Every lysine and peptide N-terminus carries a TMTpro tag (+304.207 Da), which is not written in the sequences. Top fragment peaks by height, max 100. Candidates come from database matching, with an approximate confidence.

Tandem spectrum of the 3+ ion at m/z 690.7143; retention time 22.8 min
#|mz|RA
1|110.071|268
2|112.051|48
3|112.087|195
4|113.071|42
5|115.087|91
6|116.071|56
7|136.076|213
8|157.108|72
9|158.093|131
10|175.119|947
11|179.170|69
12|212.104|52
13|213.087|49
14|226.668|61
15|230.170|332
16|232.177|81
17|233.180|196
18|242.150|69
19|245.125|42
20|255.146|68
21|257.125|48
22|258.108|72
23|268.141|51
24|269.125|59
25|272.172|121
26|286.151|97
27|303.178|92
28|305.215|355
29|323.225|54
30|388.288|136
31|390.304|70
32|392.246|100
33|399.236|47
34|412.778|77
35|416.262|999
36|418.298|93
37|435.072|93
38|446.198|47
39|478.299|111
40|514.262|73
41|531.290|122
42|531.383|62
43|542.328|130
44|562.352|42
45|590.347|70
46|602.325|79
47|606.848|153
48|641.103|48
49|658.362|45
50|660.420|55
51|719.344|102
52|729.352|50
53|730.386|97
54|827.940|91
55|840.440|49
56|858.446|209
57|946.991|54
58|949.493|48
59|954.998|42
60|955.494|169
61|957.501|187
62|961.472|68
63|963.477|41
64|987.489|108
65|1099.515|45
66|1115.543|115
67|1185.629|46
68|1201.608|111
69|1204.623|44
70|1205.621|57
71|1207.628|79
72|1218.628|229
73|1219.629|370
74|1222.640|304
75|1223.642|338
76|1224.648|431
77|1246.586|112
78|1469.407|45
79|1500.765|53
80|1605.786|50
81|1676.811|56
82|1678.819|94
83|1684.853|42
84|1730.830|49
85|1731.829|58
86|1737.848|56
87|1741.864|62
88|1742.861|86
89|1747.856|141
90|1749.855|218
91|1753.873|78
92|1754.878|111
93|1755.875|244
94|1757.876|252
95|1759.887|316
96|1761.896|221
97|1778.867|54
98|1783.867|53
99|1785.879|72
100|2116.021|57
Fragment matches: 175.119 y1 +R, 303.178 y2 +Q, 416.262 y3 +L, 531.290 y4 +D, 602.325 y5 +A, 730.386 y6 +Q, 858.446 y7 +Q, 987.489 y8 +E, 1115.543 y9 +Q, 1246.586 y10 +M, 392.246 b1 +S, 412.778 b2²⁺ +K, 478.299 b3²⁺ +M, 542.328 b4²⁺ +Q, 606.848 b5²⁺ +E, 827.940 b9²⁺, 157.108 y1-H2O, 158.093 y1-NH3, 286.151 y2-NH3, 399.236 y3-NH3, 514.262 y4-NH3, 840.440 y7-H2O, 112.087 imm(R-NH3), 305.215 cleaved tag
Leading candidate: SKMQEQQADLQR (99%)
Elemental formula: C74[13C]14H150N22[15N]4O28S; Theoretical neutral mass: 2069.1185 Da; Precursor error: +1.3 ppm; Bonds covered: 11 of 11; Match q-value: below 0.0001; Source protein: Dynactin subunit 1 (DCTN1, Q14203); Residues: 263-274; Order not shown by the fragments: none

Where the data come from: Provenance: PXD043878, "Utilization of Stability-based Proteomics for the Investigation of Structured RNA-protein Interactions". Sample source (organism): Homo sapiens. Sample conditions: strain: LNCaP; material: nuclear lysate. Proteolysis: trypsin. Recorded with HCD fragmentation (instrument: Orbitrap Exploris 480).